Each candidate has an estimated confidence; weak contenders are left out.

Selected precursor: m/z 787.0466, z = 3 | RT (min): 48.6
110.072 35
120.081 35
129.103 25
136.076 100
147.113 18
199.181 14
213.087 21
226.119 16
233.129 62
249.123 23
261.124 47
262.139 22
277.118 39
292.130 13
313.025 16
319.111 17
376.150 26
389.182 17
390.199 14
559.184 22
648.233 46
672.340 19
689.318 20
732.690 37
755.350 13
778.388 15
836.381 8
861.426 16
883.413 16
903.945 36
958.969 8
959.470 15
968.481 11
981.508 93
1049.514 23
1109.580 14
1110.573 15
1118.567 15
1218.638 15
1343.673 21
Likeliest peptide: YPYQSFQTPQHPSFLFQDK with an M+1 precursor (0.90)
Molecular formula: C112H152N26O31 | Calculated monoisotopic mass: 2357.1117 Da | Matched intensity: 64% | Bonds covered: 8 of 18 | Source protein: Galectin-3-binding protein (LGALS3BP, Q08380) | Species: Homo sapiens | Observed mass: 2358.118 Da (M+1 peak) | Residues the ladder does not order: Y1-P2, Y3-Q4, S5-T8, P9-Q10, P12-F16
Marked peaks:
110.072 35 H immonium
120.081 35 F immonium
129.103 25 y1-H2O+
136.076 100 Y immonium
147.113 18 y1+
199.181 14 unknown
213.087 21 unknown
226.119 16 PQ internal
233.129 62 a2+
249.123 23 unknown
261.124 47 b2+
262.139 22 y2+
277.118 39 unknown
292.130 13 YQ internal
313.025 16 unknown
319.111 17 unknown
376.150 26 unknown
389.182 17 PYQ internal
390.199 14 y3+
559.184 22 unknown
648.233 46 unknown
672.340 19 y11++
689.318 20 b11++
732.690 37 unknown
755.350 13 unknown
778.388 15 y13-NH3++
836.381 8 unknown
861.426 16 unknown
883.413 16 unknown
903.945 36 y15++
958.969 8 y16-H2O++
959.470 15 y16-NH3++
968.481 11 unknown
981.508 93 y8+
1049.514 23 y17++
1109.580 14 unknown
1110.573 15 unknown
1118.567 15 y9+
1218.638 15 unknown
1343.673 21 y11+

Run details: The biological source of the sample is Homo sapiens. Precursors were fragmented using HCD.